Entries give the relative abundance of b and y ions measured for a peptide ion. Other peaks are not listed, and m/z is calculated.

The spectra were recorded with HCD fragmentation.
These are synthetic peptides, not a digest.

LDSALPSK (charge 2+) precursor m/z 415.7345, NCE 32
147.11 18 y1
229.12 18 b2
234.14 11 y2
316.15 2 b3
331.20 100 y3
387.19 3 b4
444.28 13 y4
602.35 31 y6
717.38 33 y7

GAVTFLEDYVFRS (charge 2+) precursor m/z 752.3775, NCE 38
129.07 10 b2
228.13 32 b3
262.15 19 y2
329.18 28 b4
409.22 27 y3
476.25 5 b5
508.29 18 y4
589.33 1 b6
671.35 96 y5
786.38 56 y6
915.42 83 y7
1028.50 100 y8
1175.57 59 y9
1276.62 44 y10
1375.69 2 y11

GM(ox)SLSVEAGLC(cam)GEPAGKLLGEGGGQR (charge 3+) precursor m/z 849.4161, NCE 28
175.12 9 y1
205.06 32 b2
292.10 37 b3
474.24 8 y5
492.21 4 b5
603.28 7 y6
620.34 31 y13++
660.31 27 y7
713.38 11 y15++
773.39 18 y8
793.39 29 y16++
849.93 100 y17++
878.44 60 y18++
886.47 13 y9
913.96 70 y19++
978.48 89 y20++
1028.02 34 y21++
1071.53 96 y22++
1128.08 15 y23++
1171.59 37 y24++
1239.68 30 y13
1425.74 9 y15

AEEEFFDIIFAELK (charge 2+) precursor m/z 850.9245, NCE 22
147.11 7 y1
201.09 53 b2
260.20 17 y2
330.13 31 b3
389.24 14 y3
459.17 41 b4
460.28 25 y4
606.24 25 b5
607.34 41 y5
720.43 37 y6
750.88 5 y12++
753.31 7 b6
833.51 23 y7
868.34 7 b7
948.54 63 y8
981.42 18 b8
1094.50 6 b9
1095.61 100 y9
1242.68 64 y10
1371.72 30 y11
1500.76 17 y12

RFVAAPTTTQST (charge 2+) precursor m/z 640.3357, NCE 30
120.07 11 y1
207.10 26 y2
304.18 1 b2
321.69 6 b6++
335.16 9 y3
372.21 8 b7++
403.25 7 b3
422.74 2 b8++
436.20 4 y4
473.26 2 b9++
474.28 15 b4
537.25 3 y5
545.32 100 b5
580.81 10 b11++
642.37 2 b6
735.35 27 y7
743.42 31 b7
806.39 4 y8
844.47 37 b8
877.43 2 y9
945.52 35 b9
1073.57 37 b10
1160.61 2 b11

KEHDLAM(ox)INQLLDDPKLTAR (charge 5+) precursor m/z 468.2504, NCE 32
175.12 6 y1
198.11 1 b3++
246.16 3 y2
255.62 2 b4++
258.14 1 b2
281.13 1 b7+++
294.70 5 y5++
312.16 3 b5++
343.22 100 y6++
347.20 11 y3
347.68 19 b6++
356.84 5 b9+++
395.20 4 b3
399.53 3 b10+++
400.73 6 y7++
421.20 28 b7++
437.22 1 b11+++
458.25 13 y8++
460.29 28 y4
477.74 7 b8++
510.23 3 b4
514.79 30 y9++
534.76 8 b9++
571.33 8 y10++
588.38 9 y5
598.79 7 b10++
623.31 2 b5
635.36 1 y11++
655.33 1 b11++
685.44 14 y6
692.38 1 y12++
694.35 3 b6
800.46 2 y7
841.39 4 b7
915.49 3 y8
954.47 1 b8
1028.57 1 y9
1068.51 1 b9

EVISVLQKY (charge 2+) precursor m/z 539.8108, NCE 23
182.08 32 y1
229.12 43 b2
310.18 28 y2
325.70 1 y5++
342.20 13 b3
369.21 5 y6++
425.76 31 y7++
429.23 4 b4
438.23 20 y3
449.27 4 b8++
475.29 2 y8++
528.30 5 b5
551.32 69 y4
641.39 4 b6
650.39 25 y5
737.42 100 y6
769.45 5 b7
850.50 69 y7
897.54 11 b8
949.57 1 y8

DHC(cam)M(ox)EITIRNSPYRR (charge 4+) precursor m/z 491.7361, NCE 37
175.12 76 y1
253.09 100 b2
296.17 4 y4++
413.12 8 b3
425.91 29 y10+++
468.93 5 y11+++
571.28 22 y13+++
581.83 21 y9++
638.37 13 y10++
689.20 5 b5
702.89 14 y11++

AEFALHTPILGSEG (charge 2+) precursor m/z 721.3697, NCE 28
201.09 36 b2
205.08 54 y2
292.11 38 y3
348.16 18 b3
349.14 50 y4
385.70 1 b7++
419.19 12 b4
434.22 7 b8++
462.22 59 y5
490.76 10 b9++
532.28 7 b5
547.31 18 b10++
575.30 4 y6
575.82 19 b11++
619.33 14 b12++
621.33 1 y12++
669.34 29 b6
672.36 12 y7
683.85 4 b13++
770.38 90 b7
773.40 5 y8
867.44 5 b8
910.46 6 y9
980.52 100 b9
1023.55 7 y10
1093.60 81 b10
1094.58 40 y11
1150.63 34 b11
1237.66 24 b12
1241.65 9 y12